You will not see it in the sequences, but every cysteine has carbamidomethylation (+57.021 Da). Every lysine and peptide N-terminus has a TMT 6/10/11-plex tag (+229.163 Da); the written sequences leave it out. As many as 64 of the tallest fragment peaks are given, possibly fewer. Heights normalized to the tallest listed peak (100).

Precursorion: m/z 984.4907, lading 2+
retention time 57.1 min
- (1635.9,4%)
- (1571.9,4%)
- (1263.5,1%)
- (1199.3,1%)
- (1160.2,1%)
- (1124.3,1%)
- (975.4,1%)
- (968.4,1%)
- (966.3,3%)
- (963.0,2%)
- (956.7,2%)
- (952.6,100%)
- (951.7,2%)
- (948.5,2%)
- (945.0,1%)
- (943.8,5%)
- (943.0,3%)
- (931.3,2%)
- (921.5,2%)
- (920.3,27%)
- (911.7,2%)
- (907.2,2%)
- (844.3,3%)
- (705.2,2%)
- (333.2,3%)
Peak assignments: 1635.9 (b13) | 333.2 (y3) | 705.2 (y7) | 948.5 (y9) | 1263.5 (b9)
Peptide matches:
  NM(+15.99)GM(+15.99)IVINEGSLDGTR	90%
Formula: C77[13C]4H139N22[15N]O29S2 | Precursor mass error: +0.7 ppm | Intensity explained: 7% | From protein: Phospholipid-transporting ATPase IA (ATP8A1, Q9Y2Q0) | Location: 705-720 | Observed mass: 1966.967 Da | Stretches of unproven order: N1-I7, N8-E9, G10-D13, G14-R16

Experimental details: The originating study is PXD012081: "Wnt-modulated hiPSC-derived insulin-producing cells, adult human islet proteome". The analysed material came from Homo sapiens. Sample details: run type: fraction series; material: hiPSC-derived pancreatic endocrine cells and adult pancreatic islets (mixed in TMT pool); extract: basic pH reversed-phase peptide fraction. Enzyme used for proteolysis: trypsin. Acquisition: CID on Orbitrap Fusion. Fragments were measured at unit resolution, so match them within 0.5 m/z.